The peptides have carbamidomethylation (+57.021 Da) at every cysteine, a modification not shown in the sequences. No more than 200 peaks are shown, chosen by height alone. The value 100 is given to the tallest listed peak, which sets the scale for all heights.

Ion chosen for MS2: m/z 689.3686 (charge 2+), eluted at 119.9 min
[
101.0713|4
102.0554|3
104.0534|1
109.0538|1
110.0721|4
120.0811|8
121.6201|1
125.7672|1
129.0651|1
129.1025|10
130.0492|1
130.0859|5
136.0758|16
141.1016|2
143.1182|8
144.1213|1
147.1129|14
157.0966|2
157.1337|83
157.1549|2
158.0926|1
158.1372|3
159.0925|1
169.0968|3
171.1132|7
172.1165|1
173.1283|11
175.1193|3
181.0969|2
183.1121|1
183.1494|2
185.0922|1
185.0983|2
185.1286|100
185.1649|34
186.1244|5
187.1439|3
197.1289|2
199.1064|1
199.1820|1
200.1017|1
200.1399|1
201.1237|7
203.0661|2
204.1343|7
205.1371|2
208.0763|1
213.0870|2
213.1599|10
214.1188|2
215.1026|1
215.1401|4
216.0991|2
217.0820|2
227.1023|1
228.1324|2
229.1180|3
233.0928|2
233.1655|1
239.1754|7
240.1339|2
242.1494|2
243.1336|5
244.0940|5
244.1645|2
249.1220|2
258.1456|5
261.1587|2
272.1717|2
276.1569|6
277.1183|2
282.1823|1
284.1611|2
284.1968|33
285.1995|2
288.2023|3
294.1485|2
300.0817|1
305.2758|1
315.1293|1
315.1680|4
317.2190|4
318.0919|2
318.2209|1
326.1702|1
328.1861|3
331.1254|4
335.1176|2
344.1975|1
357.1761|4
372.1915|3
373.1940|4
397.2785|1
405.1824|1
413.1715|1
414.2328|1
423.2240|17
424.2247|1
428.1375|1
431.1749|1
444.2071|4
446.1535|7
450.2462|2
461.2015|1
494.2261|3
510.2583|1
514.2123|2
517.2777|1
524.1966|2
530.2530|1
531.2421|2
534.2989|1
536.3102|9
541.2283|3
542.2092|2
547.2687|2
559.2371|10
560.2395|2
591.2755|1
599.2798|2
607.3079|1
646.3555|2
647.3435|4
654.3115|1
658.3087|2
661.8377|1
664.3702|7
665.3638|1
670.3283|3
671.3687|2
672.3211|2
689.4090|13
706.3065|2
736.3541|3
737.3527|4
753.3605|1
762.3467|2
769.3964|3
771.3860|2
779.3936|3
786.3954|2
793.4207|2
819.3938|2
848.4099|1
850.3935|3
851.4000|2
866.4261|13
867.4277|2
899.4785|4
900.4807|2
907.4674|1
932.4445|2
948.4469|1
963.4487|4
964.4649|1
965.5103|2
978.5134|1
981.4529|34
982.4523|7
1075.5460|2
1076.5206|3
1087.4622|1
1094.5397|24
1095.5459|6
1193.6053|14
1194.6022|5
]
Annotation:
ion	m/z
y1	147.11
y2	276.16
y3	423.22
y4	536.31
y5	664.37
y6	779.39
y7	866.43
y8	981.45
y9	1094.54
y10	1193.61
b2	185.13
b3	284.20
b4	397.28
y1-H2O	129.10
y1-NH3	130.09
y2-H2O	258.15
y5-H2O	646.36
y5-NH3	647.34
y7-H2O	848.41
y8-H2O	963.45
y9-H2O	1076.52
a2	157.13
internal IV-CO	185.16
internal ID-CO	201.12
internal DS	203.07
internal IV	213.16
internal DQ-CO	216.10
internal ID	229.12
internal LF-CO	233.17
internal QL	242.15
internal DQ	244.09
internal FE-CO	249.12
internal LF	261.16
internal FE	277.12
internal DSD-H2O	300.08
internal DSD	318.09
internal VID	328.19
internal SDQ	331.13
internal DQL	357.18
internal IDSD	431.17
internal SDQL	444.21
internal DSDQ	446.15
imm Q	101.07
imm E	102.06
imm F	120.08
a2 iso1	158.14
b3 iso1	285.20
y3 iso1	424.22
y7 iso1	867.43
y8 iso1	982.45
y9 iso1	1095.55
y10 iso1	1194.60
Interpretation: AIVIDSDQLFEK, probability 0.99
Modified residues: none
Elemental formula: C62H100N14O21
Theoretical neutral mass: 1376.7187 Da
Precursor error: +2.8 ppm
Share of listed intensity explained: 65%
Cleavages seen: 10 of 11
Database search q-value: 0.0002
Precursor neutral mass: 1376.723 Da

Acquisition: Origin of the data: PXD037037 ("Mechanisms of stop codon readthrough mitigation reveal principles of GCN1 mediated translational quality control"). Organisms in this study: Caenorhabditis elegans and Homo sapiens. Worm lysates were used for GFP-Trap or UV-crosslinked biotinylated-probe mRNA pull-down. Bound proteins were digested on-bead with the iST kit (trypsin) and measured label-free on a Q Exactive HF. Enzyme used for proteolysis: trypsin. Spectra were acquired by HCD fragmentation; the instrument was Q Exactive HF.